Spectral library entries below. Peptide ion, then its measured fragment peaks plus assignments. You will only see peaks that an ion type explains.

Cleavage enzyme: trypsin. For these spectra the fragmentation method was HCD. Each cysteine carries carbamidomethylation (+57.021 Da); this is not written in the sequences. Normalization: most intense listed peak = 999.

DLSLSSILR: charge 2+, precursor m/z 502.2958
175.119	127	y1
199.181	276	internal IL-CO
201.124	999	a2
211.108	24	b2-H2O
227.177	71	internal IL
229.118	188	b2
271.178	37	y2-NH3
288.155	49	a3
288.202	33	y2
298.141	123	b3-H2O
316.150	86	b3
379.236	30	y7-H2O++
401.293	41	y3
488.324	119	y4
575.353	494	y5
688.437	210	y6
757.451	31	y7-H2O
775.471	835	y7
Probability correct: 99%